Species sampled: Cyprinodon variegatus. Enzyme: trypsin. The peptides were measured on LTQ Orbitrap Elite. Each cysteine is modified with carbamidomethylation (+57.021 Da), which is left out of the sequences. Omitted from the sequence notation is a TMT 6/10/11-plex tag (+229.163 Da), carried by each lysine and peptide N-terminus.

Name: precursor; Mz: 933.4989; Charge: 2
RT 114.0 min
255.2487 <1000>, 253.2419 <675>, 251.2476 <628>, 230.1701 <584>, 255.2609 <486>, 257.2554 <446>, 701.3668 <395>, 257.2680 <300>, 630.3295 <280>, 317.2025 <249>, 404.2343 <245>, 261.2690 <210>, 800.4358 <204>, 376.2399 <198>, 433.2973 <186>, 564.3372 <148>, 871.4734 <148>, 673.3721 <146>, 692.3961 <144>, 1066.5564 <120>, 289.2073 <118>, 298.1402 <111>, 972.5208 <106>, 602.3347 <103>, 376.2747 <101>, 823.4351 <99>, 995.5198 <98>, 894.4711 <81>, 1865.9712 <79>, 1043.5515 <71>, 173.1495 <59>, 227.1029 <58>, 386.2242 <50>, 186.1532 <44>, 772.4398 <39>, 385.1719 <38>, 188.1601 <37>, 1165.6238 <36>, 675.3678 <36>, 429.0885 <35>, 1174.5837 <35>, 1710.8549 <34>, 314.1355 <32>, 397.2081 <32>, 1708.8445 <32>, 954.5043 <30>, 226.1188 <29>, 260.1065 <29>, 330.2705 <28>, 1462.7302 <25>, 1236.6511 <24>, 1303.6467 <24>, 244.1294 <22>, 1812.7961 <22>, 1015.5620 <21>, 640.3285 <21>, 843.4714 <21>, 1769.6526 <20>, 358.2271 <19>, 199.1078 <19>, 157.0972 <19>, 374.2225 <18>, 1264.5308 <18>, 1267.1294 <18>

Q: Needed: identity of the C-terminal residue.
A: Lysine (K)

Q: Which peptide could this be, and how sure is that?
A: SSPEAVATAMQMGK (prob. 99%)

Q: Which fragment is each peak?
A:
226.1188  int. ATA-H2O
230.1701  tag ion
244.1294  int. ATA
289.2073  a1
298.1402  int. PEA
314.1355  int. SPE
317.2025  b1
376.2399  a2
376.2747  y1
385.1719  int. SPEA
386.2242  b2-H2O
397.2081  int. PEAV
404.2343  b2
433.2973  y2
564.3372  y3
602.3347  a4
630.3295  b4
673.3721  a5
675.3678  y4-NH3
692.3961  y4
701.3668  b5
772.4398  a6
800.4358  b6
823.4351  y5
843.4714  a7
871.4734  b7
894.4711  y6
954.5043  b8-H2O
972.5208  b8
995.5198  y7
1015.5620  a9
1043.5515  b9
1066.5564  y8
1165.6238  y9
1236.6511  y10

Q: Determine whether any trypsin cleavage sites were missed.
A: Zero.